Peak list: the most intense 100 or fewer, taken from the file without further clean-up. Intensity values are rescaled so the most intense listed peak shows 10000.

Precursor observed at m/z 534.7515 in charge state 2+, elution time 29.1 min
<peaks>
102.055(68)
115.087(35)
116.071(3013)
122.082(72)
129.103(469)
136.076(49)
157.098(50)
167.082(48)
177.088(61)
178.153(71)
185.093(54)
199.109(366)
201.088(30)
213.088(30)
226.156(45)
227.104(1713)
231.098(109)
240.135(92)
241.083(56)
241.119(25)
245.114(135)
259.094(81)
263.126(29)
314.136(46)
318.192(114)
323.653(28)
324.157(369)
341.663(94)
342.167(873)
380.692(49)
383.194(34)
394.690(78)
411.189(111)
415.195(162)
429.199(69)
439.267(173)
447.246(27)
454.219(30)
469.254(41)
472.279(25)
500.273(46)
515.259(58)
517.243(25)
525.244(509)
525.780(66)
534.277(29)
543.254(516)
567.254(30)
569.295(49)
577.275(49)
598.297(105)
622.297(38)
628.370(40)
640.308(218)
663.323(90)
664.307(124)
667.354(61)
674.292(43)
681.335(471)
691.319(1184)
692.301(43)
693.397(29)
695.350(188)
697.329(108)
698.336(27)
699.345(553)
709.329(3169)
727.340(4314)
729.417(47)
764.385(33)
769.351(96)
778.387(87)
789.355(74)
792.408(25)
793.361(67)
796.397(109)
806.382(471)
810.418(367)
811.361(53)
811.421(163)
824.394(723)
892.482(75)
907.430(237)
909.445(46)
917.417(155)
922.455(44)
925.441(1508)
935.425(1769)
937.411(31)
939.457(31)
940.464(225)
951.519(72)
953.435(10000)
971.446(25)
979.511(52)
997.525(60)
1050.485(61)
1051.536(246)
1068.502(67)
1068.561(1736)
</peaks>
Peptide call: EERQPSPEP
Certainty: confident, 99%
Other candidates: none
Mass error: +0.1 ppm
Matched intensity: 79%
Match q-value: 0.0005
Taxon: Homo sapiens
Neutral mass: 1067.488 Da
Residues the ladder does not order: none
Annotation: 102.055 is a1; 116.071 is y1; 157.098 is PS-CO internal; 167.082 is PS-H2O internal; 185.093 is PS internal; 227.104 is y2-H2O; 231.098 is a2; 241.083 is b2-H2O; 245.114 is y2; 259.094 is b2; 263.126 is b4-H2O 2+; 314.136 is SPE internal; 324.157 is y3-H2O; 342.167 is y3; 411.189 is y4-H2O; 415.195 is b3; 429.199 is y4; 469.254 is RQPS internal; 515.259 is a4; 525.244 is b4-H2O; 543.254 is b4; 622.297 is b5-H2O; 640.308 is b5; 699.345 is a6; 709.329 is b6-H2O; 727.340 is b6; 792.408 is y7-H2O; 796.397 is a7; 806.382 is b7-H2O; 810.418 is y7; 824.394 is b7; 925.441 is a8; 935.425 is b8-H2O; 939.457 is y8; 953.435 is b8; 1068.502 is p
Likely also present: KELEKTYSA [z=2] - 177.088 is y2; 500.273 is b4; 569.295 is y5; 628.370 is b5; 698.336 is y6; 729.417 is b6; 811.421 is y7; 892.482 is b7; 940.464 is y8; 979.511 is b8

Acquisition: The sample was obtained from Homo sapiens. Sample details: strain: HCT116; material: colon cancer cells. No enzymatic digestion preceded the measurement of these peptides. What were the spectra measured on? Orbitrap Fusion Lumos.